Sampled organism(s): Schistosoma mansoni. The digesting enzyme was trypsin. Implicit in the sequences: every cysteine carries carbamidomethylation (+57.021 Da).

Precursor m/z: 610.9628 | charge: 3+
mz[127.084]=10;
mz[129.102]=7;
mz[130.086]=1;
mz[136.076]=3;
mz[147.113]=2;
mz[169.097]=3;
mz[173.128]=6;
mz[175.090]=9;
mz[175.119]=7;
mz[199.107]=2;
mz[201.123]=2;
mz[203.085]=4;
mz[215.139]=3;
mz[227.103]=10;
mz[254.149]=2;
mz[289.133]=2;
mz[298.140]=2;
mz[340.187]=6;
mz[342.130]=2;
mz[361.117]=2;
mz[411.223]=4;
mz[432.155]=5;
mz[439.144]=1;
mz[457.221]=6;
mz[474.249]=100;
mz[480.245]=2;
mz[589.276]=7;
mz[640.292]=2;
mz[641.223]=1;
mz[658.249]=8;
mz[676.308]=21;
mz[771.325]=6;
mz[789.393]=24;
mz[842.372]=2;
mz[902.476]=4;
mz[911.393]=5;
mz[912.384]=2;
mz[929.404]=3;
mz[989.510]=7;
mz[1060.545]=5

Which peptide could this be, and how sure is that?
  AMNDPEIASILSDPAMR (confidence 99%)

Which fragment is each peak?
169.097 int(PA)
173.128 int(SI-CO)
175.090 a2
175.119 y1
199.107 int(PE-CO)
201.123 int(SI)
203.085 b2
227.103 int(PE)
289.133 a3
340.187 int(PEI)
342.130 int(DPE)
361.117 int(MND)
411.223 int(PEIA)
432.155 b4
457.221 y4-NH3
474.249 y4
589.276 y5
641.223 b6-NH3
658.249 b6
676.308 y6
789.393 y7
842.372 b8
902.476 y8
911.393 b9-H2O
912.384 b9-NH3
929.404 b9
989.510 y9
1060.545 y10

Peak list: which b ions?
b2, b4, b6, b8 and b9.

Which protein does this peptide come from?
Stress-induced-phosphoprotein 1 (G4VPU9), residues 266 to 282.

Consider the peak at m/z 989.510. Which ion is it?
m/z 989.510 is due to y9, that is, the last 9 residues (SILSDPAMR), charge 1+.